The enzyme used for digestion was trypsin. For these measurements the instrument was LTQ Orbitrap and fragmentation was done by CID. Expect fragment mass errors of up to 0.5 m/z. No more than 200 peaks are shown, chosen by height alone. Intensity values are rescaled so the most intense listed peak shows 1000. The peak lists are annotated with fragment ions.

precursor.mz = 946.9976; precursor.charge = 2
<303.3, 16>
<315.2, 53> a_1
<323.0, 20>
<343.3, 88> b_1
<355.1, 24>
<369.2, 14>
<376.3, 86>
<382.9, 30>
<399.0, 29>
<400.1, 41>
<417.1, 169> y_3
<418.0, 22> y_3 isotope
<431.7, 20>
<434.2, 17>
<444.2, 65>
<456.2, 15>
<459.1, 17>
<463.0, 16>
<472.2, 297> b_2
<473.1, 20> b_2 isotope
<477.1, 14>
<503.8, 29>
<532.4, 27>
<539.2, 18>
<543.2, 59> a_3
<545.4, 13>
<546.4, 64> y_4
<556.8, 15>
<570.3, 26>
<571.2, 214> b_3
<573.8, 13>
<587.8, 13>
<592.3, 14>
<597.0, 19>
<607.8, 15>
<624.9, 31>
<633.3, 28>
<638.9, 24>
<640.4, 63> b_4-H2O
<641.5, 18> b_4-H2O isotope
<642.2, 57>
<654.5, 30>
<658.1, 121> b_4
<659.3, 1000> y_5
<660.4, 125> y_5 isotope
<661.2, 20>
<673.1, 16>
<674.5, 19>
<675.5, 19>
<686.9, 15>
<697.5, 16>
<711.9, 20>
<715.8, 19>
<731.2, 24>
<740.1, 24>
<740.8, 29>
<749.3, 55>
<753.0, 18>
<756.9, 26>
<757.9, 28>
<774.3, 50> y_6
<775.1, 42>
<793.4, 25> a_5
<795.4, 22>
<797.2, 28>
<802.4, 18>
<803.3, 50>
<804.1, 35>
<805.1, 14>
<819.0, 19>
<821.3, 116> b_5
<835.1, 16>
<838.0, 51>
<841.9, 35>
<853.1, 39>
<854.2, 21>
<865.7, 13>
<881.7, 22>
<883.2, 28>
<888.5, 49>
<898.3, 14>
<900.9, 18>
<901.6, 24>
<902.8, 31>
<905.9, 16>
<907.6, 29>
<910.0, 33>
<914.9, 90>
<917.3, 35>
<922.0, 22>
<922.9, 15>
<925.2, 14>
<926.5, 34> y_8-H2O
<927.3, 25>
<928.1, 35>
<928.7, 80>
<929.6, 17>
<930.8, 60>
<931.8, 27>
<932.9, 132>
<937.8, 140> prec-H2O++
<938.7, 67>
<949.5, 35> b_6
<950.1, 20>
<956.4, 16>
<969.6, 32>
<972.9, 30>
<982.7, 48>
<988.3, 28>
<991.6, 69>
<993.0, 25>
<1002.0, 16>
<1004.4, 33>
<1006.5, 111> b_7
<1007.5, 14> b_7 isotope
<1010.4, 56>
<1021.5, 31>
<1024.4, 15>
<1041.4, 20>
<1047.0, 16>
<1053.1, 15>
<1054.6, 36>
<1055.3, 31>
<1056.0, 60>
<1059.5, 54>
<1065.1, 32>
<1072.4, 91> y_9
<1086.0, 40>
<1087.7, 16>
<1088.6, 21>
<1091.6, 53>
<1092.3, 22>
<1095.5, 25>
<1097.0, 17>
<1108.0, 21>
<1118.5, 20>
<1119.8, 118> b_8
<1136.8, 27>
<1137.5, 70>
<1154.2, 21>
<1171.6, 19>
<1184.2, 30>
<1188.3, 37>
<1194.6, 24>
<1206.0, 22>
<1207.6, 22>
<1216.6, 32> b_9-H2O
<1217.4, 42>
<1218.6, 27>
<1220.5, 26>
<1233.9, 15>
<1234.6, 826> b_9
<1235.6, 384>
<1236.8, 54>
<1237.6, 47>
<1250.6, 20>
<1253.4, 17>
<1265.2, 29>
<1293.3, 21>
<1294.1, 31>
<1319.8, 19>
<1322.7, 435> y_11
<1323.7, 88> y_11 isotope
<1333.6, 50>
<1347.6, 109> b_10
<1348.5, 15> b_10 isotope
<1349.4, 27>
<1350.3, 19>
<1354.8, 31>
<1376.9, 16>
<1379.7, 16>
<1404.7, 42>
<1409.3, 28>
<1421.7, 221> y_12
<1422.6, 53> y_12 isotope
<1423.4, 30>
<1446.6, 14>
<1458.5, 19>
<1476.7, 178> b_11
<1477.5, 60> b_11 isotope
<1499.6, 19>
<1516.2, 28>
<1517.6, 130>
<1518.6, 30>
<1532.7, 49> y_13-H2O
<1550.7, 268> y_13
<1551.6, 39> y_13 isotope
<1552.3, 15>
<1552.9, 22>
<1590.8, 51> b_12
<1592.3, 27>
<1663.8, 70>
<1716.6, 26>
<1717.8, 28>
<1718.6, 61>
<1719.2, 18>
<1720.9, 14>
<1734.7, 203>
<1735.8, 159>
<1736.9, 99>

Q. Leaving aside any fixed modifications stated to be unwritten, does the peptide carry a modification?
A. Yes, namely a TMT 6/10/11-plex tag on the N-terminus.

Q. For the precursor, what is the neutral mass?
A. It is 1891.981 Da, since (m/z − 1.00728) × 2 gives that value.

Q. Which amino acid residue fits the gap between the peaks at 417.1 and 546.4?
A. A residue mass of 129.0, that of glutamate (E), matches the observed gap of 129.3.

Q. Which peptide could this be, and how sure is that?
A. [+229.1629]-LEVSYQGLDIENQR, probability 0.99

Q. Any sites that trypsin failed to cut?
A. The peptide contains none.

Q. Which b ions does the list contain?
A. b1, b2, b3, b4, b5, b6, b7, b8, b9, b10, b11 and b12.

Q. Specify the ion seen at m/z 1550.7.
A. m/z 1550.7, ion y_13, the last 13 residues (EVSYQGLDIENQR), charge 1+.

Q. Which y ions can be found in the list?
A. y3, y4, y5, y6, y9, y11, y12 and y13.